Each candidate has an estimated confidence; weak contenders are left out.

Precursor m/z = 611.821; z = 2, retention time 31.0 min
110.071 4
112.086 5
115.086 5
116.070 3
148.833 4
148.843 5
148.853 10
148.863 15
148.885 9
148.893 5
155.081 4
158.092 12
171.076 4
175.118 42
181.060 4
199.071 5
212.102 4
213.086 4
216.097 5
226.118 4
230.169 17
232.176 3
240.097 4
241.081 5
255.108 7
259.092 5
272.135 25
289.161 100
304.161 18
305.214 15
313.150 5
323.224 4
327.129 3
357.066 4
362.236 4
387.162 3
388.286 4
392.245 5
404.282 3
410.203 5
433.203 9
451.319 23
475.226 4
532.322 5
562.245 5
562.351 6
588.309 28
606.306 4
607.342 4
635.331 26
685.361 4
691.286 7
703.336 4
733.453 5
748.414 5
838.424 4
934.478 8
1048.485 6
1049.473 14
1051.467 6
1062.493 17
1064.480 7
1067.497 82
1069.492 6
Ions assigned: 289.16 [y2], 175.12 [y1], 588.31 [y5], 635.33 [b3], 272.14 [y2-NH3], 305.21 [intact tag], 158.09 [y1-NH3], 934.48 [b6], 392.25 [b1], 112.09 [Imm-R-NH3], 748.41 [b4], 475.23 [y4], 703.34 [y6], 387.16 [y3-NH3]
Putative IDs:
- (+304.21)-SQDLADNR [0.99]
Mods: a TMTpro tag on the N-terminus | Calculated monoisotopic mass: 1221.6274 Da | Matched intensity: 41% | Backbone bonds with an ion: 6 of 7 | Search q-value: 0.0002 | Protein: Kinetochore protein Nuf2 (Nuf2, Q99P69) | Residues the ladder does not order: A5-D6

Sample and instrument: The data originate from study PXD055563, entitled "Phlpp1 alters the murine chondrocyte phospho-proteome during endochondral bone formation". Derived from Mus musculus. Sample details: material: chondrocytes; extract: total protein (unenriched); fraction: 11. Digest: trypsin. Run on Orbitrap Fusion Lumos.